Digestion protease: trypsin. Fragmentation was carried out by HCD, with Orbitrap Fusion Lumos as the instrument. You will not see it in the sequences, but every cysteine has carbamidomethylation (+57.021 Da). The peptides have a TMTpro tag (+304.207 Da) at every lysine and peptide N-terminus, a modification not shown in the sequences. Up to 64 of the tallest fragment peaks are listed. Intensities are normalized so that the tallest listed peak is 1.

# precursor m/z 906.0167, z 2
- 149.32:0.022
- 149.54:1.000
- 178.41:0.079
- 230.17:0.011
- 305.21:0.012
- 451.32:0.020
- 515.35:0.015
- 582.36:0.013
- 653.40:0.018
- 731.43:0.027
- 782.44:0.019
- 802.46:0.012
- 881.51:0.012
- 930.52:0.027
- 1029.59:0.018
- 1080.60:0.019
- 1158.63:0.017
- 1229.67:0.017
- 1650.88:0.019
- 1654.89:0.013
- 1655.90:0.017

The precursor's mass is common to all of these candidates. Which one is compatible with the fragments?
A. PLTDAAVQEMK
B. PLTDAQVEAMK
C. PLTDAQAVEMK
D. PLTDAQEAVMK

Pick B, PLTDAQVEAMK. Matched b and y ions: 7 for A, 13 for B, 9 for C and 9 for D.

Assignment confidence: confident
Explained peaks: 731.43 [b4] | 930.52 [b6] | 451.32 [y1] | 782.44 [y4] | 1080.60 [y7] | 1029.59 [b7] | 653.40 [y3] | 1229.67 [b9] | 1158.63 [b8] | 515.35 [b2] | 582.36 [y2] | 305.21 [tag ion] | 802.46 [b5] | 881.51 [y5]